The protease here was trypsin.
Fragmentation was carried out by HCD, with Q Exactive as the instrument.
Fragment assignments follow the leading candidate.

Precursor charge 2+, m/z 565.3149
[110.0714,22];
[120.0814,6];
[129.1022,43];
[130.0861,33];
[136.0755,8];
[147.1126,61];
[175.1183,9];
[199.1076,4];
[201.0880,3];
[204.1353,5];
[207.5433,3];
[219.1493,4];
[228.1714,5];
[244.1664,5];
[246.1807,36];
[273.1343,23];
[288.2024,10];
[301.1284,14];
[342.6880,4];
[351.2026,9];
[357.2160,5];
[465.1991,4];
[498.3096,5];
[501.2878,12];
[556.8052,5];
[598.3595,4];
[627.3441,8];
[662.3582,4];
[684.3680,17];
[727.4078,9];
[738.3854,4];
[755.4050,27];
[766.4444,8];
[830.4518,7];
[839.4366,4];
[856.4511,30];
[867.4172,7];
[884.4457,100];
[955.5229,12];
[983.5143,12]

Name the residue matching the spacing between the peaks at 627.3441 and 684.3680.
Taking the difference yields 57.0239, in agreement with glycine (G), residue mass 57.0215.

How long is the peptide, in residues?
10 residues long.

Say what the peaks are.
{"147.1126": "y1 +K", "246.1807": "y2 +V", "627.3441": "b5", "684.3680": "b6 +G", "342.6880": "b6 2+", "755.4050": "b7 +A", "884.4457": "b8 +E", "983.5143": "b9 +V", "129.1022": "y1-H2O", "130.0861": "y1-NH3", "228.1714": "y2-H2O", "357.2160": "y3-H2O", "738.3854": "b7-NH3", "867.4172": "b8-NH3", "727.4078": "a7", "856.4511": "a8", "955.5229": "a9", "556.8052": "p-NH3 2+", "201.0880": "internal-AE"}

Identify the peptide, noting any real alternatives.
1) RLVEEGAEVK	very strong

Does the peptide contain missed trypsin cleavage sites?
1 in total, after R1.